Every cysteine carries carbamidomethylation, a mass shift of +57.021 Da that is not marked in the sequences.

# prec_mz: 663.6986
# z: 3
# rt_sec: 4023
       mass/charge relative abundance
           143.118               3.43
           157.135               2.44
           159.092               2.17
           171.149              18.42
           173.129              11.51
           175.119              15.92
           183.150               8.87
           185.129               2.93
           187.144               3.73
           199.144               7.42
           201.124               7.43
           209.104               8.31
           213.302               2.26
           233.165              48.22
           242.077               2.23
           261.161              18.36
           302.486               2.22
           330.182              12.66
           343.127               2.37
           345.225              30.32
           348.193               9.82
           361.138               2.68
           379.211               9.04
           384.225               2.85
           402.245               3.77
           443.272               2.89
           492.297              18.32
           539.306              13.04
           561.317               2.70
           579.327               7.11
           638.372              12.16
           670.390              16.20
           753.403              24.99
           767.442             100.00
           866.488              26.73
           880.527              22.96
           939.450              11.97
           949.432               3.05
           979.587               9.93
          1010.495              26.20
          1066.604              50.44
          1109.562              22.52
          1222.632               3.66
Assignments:
- 157.14: AI-CO internal
- 173.13: IS-CO internal
- 175.12: y1
- 185.13: AI internal
- 201.12: IS internal
- 209.10: b2
- 345.23: y3
- 361.14: TGSD internal
- 379.21: b4
- 384.23: y7^2+
- 492.30: b5
- 561.32: b6-H2O
- 579.33: b6
- 670.39: y6
- 767.44: y7
- 880.53: y8
- 939.45: b10
- 979.59: y9
- 1010.50: b11
- 1109.56: b12
Candidates:
- HAVAISTGSDAVIPPIDGLR (near certain, 99%)
Elemental formula: C87H145N25O28 | Bond coverage: 11 of 19 | Order taken from the database: H1-A2, V3-A4, T7-D10, P15-D17, G18-L19

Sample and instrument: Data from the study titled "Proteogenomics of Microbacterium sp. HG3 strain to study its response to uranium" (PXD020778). Material from Microbacterium sp. was analysed. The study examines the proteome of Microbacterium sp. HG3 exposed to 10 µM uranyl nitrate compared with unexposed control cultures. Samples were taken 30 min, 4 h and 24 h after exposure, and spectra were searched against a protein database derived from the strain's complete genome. Conditions of this sample: strain: HG3. The protein sample was treated with trypsin for digestion. Run on Q Exactive HF.